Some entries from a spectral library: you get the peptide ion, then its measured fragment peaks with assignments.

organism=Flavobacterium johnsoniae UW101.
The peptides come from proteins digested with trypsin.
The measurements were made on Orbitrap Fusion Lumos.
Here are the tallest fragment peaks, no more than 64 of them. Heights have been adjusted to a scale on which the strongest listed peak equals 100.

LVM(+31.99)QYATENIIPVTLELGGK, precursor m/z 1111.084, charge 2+
169.133 3 int PV-CO
181.063 9
185.164 11 a2
197.127 4 int PV
204.133 4 y2
213.159 12 b2
215.138 5 int TL
228.133 3 int NI
261.154 14 y3
263.104 8 int VM(+31.99)
264.133 3
277.152 3
280.164 6 int PVT-H2O
292.095 46 int M(+31.99)Q
298.175 10 int PVT
303.206 3
344.180 7 int TLE
345.139 3 int TEN
357.175 5 int ENI
363.165 4 int QYA
374.238 23 y4
376.188 20 b3
383.263 3
391.162 9 int VM(+31.99)Q
393.215 8
393.247 6
410.134 3
411.258 6 int IPVT
419.158 3
429.173 3
430.227 3
455.157 20 int M(+31.99)QY
457.263 3 int TLEL
458.222 5 int TENI
485.270 4 y5-H2O
503.280 19 y5
504.246 6 b4
509.167 3
512.305 5
522.290 3
526.194 7 int M(+31.99)QYA
529.258 5
540.300 24 int PVTLE
571.306 4
609.235 3
616.363 11 y6
622.288 4
625.388 3
635.375 4
653.383 18 int PVTLEL
667.309 8 b5
692.324 3
699.397 3 y7-H2O
717.409 21 y7
738.345 3 b6
895.520 7 y9-H2O
913.529 100 y9
983.410 3
1026.612 24 y10
1139.690 5 y11
1253.734 6 y12
1382.780 3 y13
1483.825 6 y14
1554.861 5 y15
Probability correct: 90%

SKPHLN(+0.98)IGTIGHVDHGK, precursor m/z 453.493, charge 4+
147.112 36 y1
166.060 17
171.112 8 int IG
175.118 9
181.096 10
187.144 9
195.087 20 int GH
198.123 9 b2-H2O
200.138 11
201.122 25
204.133 23 y2
211.628 16
216.133 22 b2
223.154 11 int HL-CO
225.626 10 b4^2
226.117 8
226.154 9 int KP
228.133 13
235.118 100 int PH
240.097 15
244.164 15
246.181 9
251.149 14 int HL
254.149 11 int IGT-H2O
255.116 10
272.159 9 int IGT
301.129 10
339.681 15 b6^2
341.192 40 y3
346.675 10 y6^2
348.201 12 int PHL
366.175 8 int HLN(+0.98)
375.186 13 y7^2
391.207 16
409.181 9 int GHVD
431.728 18 y8^2
450.244 40 b4
456.218 21 y4
463.229 29 int PHLN(+0.98)
478.203 11
485.306 33
500.261 15 y14^3
500.597 16 y14^3 13C
501.755 11 y10-H2O^2
510.763 22 y10^2
522.268 8
555.285 22 y5
567.303 13 y11^2
567.804 13 y11^2 13C
628.324 8
652.263 10
676.385 10
680.332 12
681.356 8 y13^2
692.343 10 y6
693.336 8
732.357 10
734.373 12
749.367 37 y7
862.446 18 y8
1020.512 14 y10
1281.747 8
1299.011 9
1317.239 8
Probability correct: 95%

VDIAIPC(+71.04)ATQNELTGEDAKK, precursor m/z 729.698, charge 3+
157.132 13 int IA-CO
167.080 4
169.096 6
185.127 20 int IA
187.107 8 a2
200.138 6 int AK
201.122 8 int DI-CO
215.101 22 b2
218.094 4 int C(+71.04)A-CO
229.117 15 int DI
238.117 16
244.110 28 int PC(+71.04)-CO
246.089 4 int C(+71.04)A
272.105 35 int PC(+71.04)
275.206 9 y2
286.138 6
300.154 38 int DIA
300.190 5 a3
328.185 56 b3
343.141 21 int PC(+71.04)A
346.243 16 y3
347.135 4 int C(+71.04)AT
354.200 4
371.227 10 a4
381.210 4 b4-H2O
396.247 4
399.221 54 b4
403.143 4 int TGED
413.237 7 int DIAI
426.179 7
444.189 14 int PC(+71.04)AT
461.269 14 y4
467.284 5
484.310 5 a5
512.303 4 b5
572.246 10 int PC(+71.04)ATQ
647.332 19 y6
686.287 5 int PC(+71.04)ATQN
748.378 29 y7
789.868 11 y14^2
798.304 5
815.328 12
821.379 4
829.389 11 y15-H2O^2
829.886 16 y15-NH3^2
838.395 100 y15^2
861.461 20 y8
894.935 9 y16^2
911.386 5
928.412 7
990.503 13 y9
1087.518 4 y10-NH3
1104.544 26 y10
1215.575 12 y11-NH3
1232.602 10 y11
1315.641 4 y12-H2O
1316.627 4 y12-NH3
1330.547 9
1333.647 31 y12
1386.674 5 y13-H2O
1387.669 6 y13-NH3
1404.683 35 y13
1578.726 9 y14
1675.778 11 y15
Probability correct: 90%